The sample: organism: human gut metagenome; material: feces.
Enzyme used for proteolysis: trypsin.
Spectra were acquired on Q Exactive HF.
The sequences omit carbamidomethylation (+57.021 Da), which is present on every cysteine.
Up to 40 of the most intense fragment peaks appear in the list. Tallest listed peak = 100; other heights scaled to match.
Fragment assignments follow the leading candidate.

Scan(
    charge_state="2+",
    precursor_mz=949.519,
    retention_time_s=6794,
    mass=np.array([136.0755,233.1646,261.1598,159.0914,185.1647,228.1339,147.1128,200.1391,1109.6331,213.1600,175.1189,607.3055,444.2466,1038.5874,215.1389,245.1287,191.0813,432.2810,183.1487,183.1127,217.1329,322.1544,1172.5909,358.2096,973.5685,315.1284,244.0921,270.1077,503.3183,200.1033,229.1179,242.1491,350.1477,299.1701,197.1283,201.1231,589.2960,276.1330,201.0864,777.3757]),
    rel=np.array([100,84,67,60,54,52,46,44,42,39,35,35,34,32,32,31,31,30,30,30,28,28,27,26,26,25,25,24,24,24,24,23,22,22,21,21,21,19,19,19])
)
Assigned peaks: 147.1128 (y1); 432.2810 (y4); 503.3183 (y5); 1038.5874 (y10); 261.1598 (b2); 233.1646 (a2); 200.1033 (int. AGA); 244.0921 (int. GAD); 276.1330 (int. FAG); 315.1284 (int. AGAD); 136.0755 (imm. Y)
Likeliest peptide: LFAGADTLATSYALATAIK
Est. probability: 90%
Modified residues: none
Elemental formula: C87H140N20O27
Calculated mass: 1897.0197 Da
Cleavages seen: 5 of 18
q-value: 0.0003
Order taken from the database: L1-F2, A3-A9, T10-L14, T16-I18